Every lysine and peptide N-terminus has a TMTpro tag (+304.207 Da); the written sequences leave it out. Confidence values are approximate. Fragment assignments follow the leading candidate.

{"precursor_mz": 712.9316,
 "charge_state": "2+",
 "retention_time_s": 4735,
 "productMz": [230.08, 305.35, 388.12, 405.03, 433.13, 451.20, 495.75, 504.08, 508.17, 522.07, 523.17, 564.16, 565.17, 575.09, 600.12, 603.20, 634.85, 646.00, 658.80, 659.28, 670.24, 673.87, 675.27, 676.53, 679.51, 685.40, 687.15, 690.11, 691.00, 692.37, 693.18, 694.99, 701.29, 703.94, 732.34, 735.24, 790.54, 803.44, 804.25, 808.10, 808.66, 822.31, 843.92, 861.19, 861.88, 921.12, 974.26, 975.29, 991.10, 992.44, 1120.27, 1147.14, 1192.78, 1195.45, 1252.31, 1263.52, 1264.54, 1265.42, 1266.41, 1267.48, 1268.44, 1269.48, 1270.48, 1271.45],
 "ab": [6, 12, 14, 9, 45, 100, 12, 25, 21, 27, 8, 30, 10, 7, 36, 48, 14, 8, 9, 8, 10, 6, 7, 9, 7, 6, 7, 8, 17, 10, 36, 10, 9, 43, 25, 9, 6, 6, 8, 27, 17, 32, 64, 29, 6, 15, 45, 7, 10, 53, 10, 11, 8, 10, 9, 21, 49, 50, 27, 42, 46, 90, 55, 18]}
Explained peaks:
y1 451.20
y2 564.16
y3 693.18
y4 822.31
y6 992.44
b1 433.13
b2 504.08
b3 603.20
b4 732.34
b5 861.19
b6 974.26
y3-H2O 675.27
y4-H2O 804.25
a1 405.03
a3 575.09
prec-H2O++ 703.94
y2 iso1 565.17
b6 iso1 975.29
Best candidate: QAVEELK
Estimated confidence: 99%
Not ruled out: n/a
Molecular formula: C51[13C]14H111N11[15N]4O19
Monoisotopic mass: 1423.8532 Da
Bonds covered: 6 of 6
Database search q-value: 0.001
Order not shown by the fragments: none

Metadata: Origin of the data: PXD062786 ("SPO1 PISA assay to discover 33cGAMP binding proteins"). Sampled organism(s): Bacillus phage SPO1. The sample: material: phage-infected cell lysate; extract: soluble protein after heat treatment (PISA); multiplexed conditions: buffer control, 3′3′-cGAMP 200 µM, 3′3′-cGG 200 µM; heat gradient 48–58 °C. Peptides were generated by digestion with trypsin. Fragmentation was carried out by CID, with Orbitrap Eclipse as the instrument. Fragment m/z values are accurate only to about 0.5.